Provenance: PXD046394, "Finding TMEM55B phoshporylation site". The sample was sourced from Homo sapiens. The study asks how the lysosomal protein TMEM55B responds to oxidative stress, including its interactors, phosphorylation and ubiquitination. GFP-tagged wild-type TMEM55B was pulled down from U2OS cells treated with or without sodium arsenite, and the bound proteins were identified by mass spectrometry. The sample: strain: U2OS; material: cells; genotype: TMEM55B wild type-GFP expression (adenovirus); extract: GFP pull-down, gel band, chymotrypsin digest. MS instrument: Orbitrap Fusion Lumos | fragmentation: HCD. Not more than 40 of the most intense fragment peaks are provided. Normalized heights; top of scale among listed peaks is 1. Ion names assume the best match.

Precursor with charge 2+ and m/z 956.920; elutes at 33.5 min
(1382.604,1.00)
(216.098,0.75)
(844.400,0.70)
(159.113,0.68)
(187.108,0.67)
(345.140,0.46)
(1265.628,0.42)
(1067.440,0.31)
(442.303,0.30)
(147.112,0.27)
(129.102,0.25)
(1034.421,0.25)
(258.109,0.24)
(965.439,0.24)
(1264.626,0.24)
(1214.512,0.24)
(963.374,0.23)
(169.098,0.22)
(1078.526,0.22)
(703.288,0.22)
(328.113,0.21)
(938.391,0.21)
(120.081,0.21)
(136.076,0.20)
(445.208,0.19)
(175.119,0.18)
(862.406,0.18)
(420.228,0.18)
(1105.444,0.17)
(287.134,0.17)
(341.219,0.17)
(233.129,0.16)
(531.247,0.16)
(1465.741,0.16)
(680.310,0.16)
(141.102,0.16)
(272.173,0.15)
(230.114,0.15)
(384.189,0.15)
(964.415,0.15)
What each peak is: 147.112 [y1 +K], 420.228 [y4 +AAM], 680.310 [y6 +ME], 938.391 [y8 +EE], 1067.440 [y9 +E], 1214.512 [y10 +F], 1382.604 [y12 +PA], 187.108 [b2 +SV], 531.247 [b5 +SQE], 129.102 [y1-H2O], 169.098 [b2-H2O], 384.189 [b4-H2O], 159.113 [a2], 345.140 [internal-SQE], 445.208 [internal-EPAF], 120.081 [imm. F]
Proposed sequence: SVSQEPAFEEEMEAAMK 0.99
PTMs: none | Formula: C80H125N19O31S2 | Monoisotopic mass: 1911.8230 Da | Intensity explained: 47% | Bond coverage: 8 of 16 | Protein: Sorting nexin-19 (SNX19, Q92543) | Protein positions: 120-136 | Taxon: Homo sapiens | Observed mass: 1911.825 Da | Residues whose order the peaks leave open: S1-V2, S3-E5, P6-A7, M12-E13, A14-M16